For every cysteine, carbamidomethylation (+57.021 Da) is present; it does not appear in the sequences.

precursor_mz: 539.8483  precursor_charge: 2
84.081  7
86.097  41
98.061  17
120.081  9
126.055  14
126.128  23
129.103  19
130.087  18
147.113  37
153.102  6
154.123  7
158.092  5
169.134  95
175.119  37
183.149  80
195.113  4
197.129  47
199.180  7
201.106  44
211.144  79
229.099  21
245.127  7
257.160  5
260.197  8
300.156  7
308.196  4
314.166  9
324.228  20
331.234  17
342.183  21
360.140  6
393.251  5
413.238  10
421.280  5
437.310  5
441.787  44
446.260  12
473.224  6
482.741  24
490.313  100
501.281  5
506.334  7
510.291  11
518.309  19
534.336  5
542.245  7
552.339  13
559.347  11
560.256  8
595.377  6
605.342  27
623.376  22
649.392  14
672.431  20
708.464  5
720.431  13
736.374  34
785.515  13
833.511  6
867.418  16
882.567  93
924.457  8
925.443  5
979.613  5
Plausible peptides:
1. VPPLLLDAIK (confident)
Modifications: none; Formula: C52H91N11O13; Monoisotopic mass: 1077.6798 Da; Precursor mass error: +2.1 ppm; Bonds covered: 9 of 9; Organism: Caenorhabditis elegans; Order not fixed by the main ion series: none
Fragment matches:
84.081  imm K-NH3
86.097  imm L/I
129.103  y1-H2O
130.087  y1-NH3
147.113  y1
169.134  a2
183.149  int. PL-CO
195.113  int. PP
197.129  b2
211.144  int. PL
260.197  y2
300.156  int. LDA
308.196  int. PPL
324.228  int. PLL
331.234  y3
413.238  int. LLDA
421.280  int. PPLL
437.310  int. PLLL
441.787  y8^2+
446.260  y4
490.313  y9^2+
552.339  int. PLLLD
559.347  y5
623.376  int. PLLLDA
649.392  int. PPLLLD
672.431  y6
785.515  y7
882.567  y8
979.613  y9

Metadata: Species listed for the study: Caenorhabditis elegans and Homo sapiens. Digestion protease: trypsin. MS/MS on Q Exactive HF, fragmentation by HCD.